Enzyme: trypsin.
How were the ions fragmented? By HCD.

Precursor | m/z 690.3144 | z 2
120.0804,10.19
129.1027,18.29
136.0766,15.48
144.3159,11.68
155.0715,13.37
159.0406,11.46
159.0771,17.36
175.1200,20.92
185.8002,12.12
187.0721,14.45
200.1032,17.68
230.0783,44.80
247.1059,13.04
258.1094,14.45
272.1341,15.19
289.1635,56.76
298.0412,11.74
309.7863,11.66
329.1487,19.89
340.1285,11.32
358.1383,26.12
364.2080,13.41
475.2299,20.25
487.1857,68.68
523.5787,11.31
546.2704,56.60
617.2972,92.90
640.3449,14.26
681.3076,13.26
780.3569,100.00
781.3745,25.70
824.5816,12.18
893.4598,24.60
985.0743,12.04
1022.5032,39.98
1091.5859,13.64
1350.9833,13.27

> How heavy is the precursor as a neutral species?
That works out to 1378.614 Da: (m/z − 1.00728) × 2.

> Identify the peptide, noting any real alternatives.
(carb)-DAQELYAAGENR (99%)

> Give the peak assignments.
{"136.0766": "Imm-Y", "159.0406": "b1", "159.0771": "int(GE-CO)", "175.1200": "y1", "187.0721": "int(GE)", "200.1032": "int(AQ)", "230.0783": "b2", "258.1094": "int(QE)", "272.1341": "y2-NH3", "289.1635": "y2", "329.1487": "int(AQE)", "340.1285": "b3-H2O", "358.1383": "b3", "475.2299": "y4", "487.1857": "b4", "546.2704": "y5", "617.2972": "y6", "681.3076": "precursor-H2O(2+)", "780.3569": "y7", "893.4598": "y8", "1022.5032": "y9"}

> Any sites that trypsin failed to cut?
None present.

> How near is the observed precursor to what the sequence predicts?
Calculated m/z 690.3129 implies an error of +2.1 ppm.

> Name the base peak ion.
m/z: 780.3569 | Ion: y7 | Description: the last 7 residues (YAAGENR), charge 1+